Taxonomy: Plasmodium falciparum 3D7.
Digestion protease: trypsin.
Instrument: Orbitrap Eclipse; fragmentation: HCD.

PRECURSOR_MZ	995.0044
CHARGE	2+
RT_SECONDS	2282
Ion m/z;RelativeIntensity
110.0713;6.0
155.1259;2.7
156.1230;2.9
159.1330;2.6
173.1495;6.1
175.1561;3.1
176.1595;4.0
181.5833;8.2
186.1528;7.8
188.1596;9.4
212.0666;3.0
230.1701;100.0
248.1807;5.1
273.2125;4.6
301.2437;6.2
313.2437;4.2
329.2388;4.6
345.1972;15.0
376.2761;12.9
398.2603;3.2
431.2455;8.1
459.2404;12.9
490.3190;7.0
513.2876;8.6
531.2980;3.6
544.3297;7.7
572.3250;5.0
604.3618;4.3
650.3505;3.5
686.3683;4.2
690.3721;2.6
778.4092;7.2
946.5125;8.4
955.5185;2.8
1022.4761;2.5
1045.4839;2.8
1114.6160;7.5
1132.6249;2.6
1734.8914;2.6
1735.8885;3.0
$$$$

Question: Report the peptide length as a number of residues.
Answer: Residues: 13.

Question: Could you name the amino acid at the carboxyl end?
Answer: K (lysine).

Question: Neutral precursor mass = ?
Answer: M = (m/z − 1.00728) × 2 = 1987.994 Da.

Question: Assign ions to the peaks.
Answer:
230.17 → tag ion
345.20 → b1
376.28 → y1
431.25 → a2
459.24 → b2
490.32 → y2
544.33 → a3
572.33 → b3
604.36 → y3
686.37 → b4

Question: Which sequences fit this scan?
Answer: [TMT6plex]-DNINNEDNNINNK[TMT6plex] (0.99)

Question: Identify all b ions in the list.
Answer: b1, b2, b3 and b4.